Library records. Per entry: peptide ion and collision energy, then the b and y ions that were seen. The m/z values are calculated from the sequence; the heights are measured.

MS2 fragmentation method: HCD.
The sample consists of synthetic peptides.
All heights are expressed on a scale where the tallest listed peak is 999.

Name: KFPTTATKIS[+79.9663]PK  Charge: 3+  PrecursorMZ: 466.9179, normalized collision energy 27
147.113 200 y1
244.166 420 y2
276.171 130 b2
326.675 20 y5(2+)
377.199 50 y6(2+)
411.164 50 y3
412.717 40 y7(2+)
463.241 50 y8(2+)
474.271 20 b4
524.248 80 y4
562.292 999 y10(2+)
575.319 60 b5
635.826 300 y11(2+)
646.356 70 b6
652.343 70 y5
747.404 50 b7
753.391 120 y6
824.428 80 y7
925.475 130 y8
1026.523 70 y9

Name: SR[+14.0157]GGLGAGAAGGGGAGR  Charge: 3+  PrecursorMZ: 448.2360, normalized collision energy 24
209.114 20 y5(2+)
232.140 20 y2
237.625 20 y6(2+)
266.135 50 y7(2+)
301.654 110 y8(2+)
303.178 10 y3
307.174 30 b7(2+)
335.685 150 b8(2+)
337.172 20 y9(2+)
360.199 70 y4
371.204 330 b9(2+)
406.722 100 b10(2+)
417.220 160 y5
435.233 30 b11(2+)
463.744 20 b12(2+)
474.242 320 y6
485.283 20 b5
531.263 999 y7
542.305 30 b6
602.300 320 y8
613.342 90 b7
670.363 360 b8
673.338 20 y9
730.359 30 y10
741.400 420 b9
812.437 60 b10

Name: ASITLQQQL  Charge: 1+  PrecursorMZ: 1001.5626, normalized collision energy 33
132.102 67 y1
159.076 67 b2
260.160 250 y2
272.160 200 b3
373.208 999 b4
388.219 150 y3
486.292 283 b5
516.278 100 y4
614.351 150 b6
742.409 133 b7
870.468 50 b8

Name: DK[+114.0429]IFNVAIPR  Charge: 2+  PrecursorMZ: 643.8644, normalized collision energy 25
175.119 60 y1
272.172 999 y2
358.172 230 b2
385.256 160 y3
456.293 280 y4
471.256 350 b3
555.361 120 y5
586.351 150 y9(2+)
618.325 160 b4
669.404 250 y6
732.367 80 b5
816.473 679 y7
831.436 140 b6
902.473 120 b7
929.557 549 y8
1015.557 599 b8

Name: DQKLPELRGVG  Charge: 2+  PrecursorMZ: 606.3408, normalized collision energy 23
244.093 160 b2
372.188 160 b3
388.230 20 y4
484.798 230 y9(2+)
485.272 529 b4
490.780 30 b8(2+)
501.314 60 y5
548.827 450 y10(2+)
568.825 100 b10(2+)
630.357 20 y6
711.367 20 b6
727.410 999 y7
840.494 280 y8
968.589 90 y9

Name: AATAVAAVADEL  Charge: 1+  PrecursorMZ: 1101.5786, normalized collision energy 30
244.129 100 b3
315.166 400 b4
376.171 40 y3
414.235 500 b5
447.209 50 y4
485.272 739 b6
546.277 50 y5
556.309 999 b7
655.377 280 b8
726.414 80 b9

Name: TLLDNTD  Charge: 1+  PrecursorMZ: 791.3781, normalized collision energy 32
134.045 30 y1
215.139 999 b2
235.092 200 y2
328.223 110 b3
349.135 60 y3
443.250 160 b4
464.162 20 y4
557.293 60 b5
577.246 50 y5
658.341 50 b6

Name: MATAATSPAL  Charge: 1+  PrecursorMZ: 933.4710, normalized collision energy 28
203.085 30 b2
203.139 40 y2
300.192 999 y3
304.133 100 b3
375.170 160 b4
387.224 470 y4
446.207 300 b5
547.254 150 b6
559.309 60 y6
630.346 40 y7
634.286 300 b7
802.376 60 b9

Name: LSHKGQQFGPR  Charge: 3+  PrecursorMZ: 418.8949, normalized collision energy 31
136.589 20 y2(2+)
165.100 20 y3(2+)
175.119 250 y1
201.123 200 b2
238.634 50 y4(2+)
262.153 10 b5(2+)
272.172 190 y2
326.182 120 b6(2+)
329.193 999 y3
338.182 70 b3
390.212 20 b7(2+)
459.251 599 y8(2+)
466.277 20 b4
476.262 899 y4
523.299 40 b5
527.781 879 y9(2+)
571.297 939 y10(2+)
604.320 230 y5
651.357 50 b6
732.379 70 y6
779.416 20 b7
789.400 809 y7
917.495 460 y8

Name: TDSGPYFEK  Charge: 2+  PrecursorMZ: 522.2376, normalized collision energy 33
147.113 210 y1
217.082 599 b2
276.155 130 y2
304.114 30 b3
342.174 120 y5(2+)
370.684 20 y6(2+)
423.224 320 y3
586.287 100 y4
621.251 10 b6
683.340 350 y5
740.361 370 y6
827.393 999 y7
942.420 260 y8

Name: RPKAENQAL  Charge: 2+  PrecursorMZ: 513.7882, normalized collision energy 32
132.102 500 y1
203.139 482 y2
254.161 999 b2
291.672 69 b5(2+)
348.693 431 b6(2+)
382.256 224 b3
412.722 775 b7(2+)
448.241 879 b8(2+)
453.293 327 b4
582.336 706 b5
696.379 655 b6
773.415 69 y7
824.437 689 b7
870.468 34 y8
895.474 293 b8

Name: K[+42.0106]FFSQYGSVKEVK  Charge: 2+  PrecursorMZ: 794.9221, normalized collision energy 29
147.113 290 y1
246.181 220 y2
318.181 999 b2
375.224 160 y3
465.250 480 b3
503.319 230 y4
519.285 20 y9(2+)
552.282 40 b4
602.387 90 y5
636.335 170 y11(2+)
672.335 110 b11(2+)
680.340 70 b5
689.419 80 y6
709.869 110 y12(2+)
746.441 430 y7
909.504 529 y8
1037.563 210 y9
1086.526 30 b9
1124.595 739 y10
1271.663 939 y11
1343.663 150 b11
1418.731 160 y12
1442.731 70 b12

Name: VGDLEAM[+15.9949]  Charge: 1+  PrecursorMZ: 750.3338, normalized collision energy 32
166.053 579 y1
237.090 599 y2
272.124 999 b3
366.133 100 y3
385.208 180 b4
514.251 220 b5
585.288 150 b6